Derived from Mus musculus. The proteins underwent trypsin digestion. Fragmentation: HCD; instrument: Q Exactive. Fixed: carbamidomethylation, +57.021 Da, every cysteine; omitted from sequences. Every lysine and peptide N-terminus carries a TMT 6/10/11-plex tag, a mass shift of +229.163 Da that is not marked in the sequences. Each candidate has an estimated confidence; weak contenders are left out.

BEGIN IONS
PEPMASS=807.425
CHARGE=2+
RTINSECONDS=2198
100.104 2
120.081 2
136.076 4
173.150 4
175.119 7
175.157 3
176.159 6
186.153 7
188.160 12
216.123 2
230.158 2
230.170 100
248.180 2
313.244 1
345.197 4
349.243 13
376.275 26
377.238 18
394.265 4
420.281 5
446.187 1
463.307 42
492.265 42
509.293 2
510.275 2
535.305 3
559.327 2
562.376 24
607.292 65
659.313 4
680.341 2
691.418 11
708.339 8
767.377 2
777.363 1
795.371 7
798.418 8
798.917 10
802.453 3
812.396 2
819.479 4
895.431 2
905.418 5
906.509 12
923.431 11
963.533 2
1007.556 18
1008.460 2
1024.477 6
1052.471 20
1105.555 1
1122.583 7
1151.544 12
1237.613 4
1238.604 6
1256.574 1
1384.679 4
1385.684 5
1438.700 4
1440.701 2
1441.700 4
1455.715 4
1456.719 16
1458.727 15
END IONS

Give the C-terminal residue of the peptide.
K (lysine).

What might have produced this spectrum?
FDDTSQEVSK
P(correct): 99%

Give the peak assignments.
- 230.170: tag ion
- 607.292: b3
- 492.265: b2
- 463.307: y2
- 376.275: y1
- 562.376: y3
- 1052.471: b7
- 377.238: b1
- 1007.556: y7
- 349.243: a1
- 1151.544: b8
- 906.509: y6
- 691.418: y4
- 923.431: b6
- 798.917: p-NH3++
- 708.339: b4
- 798.418: p-H2O++
- 795.371: b5
- 1122.583: y8
- 1024.477: a7
- 905.418: b6-H2O
- 819.479: y5
- 1237.613: y9
- 802.453: y5-NH3
- 767.377: a5
- 680.341: a4
- 895.431: a6
- 120.081: Imm-F
- 1105.555: y8-NH3
- 446.187: internal-TSQE
- 777.363: b5-H2O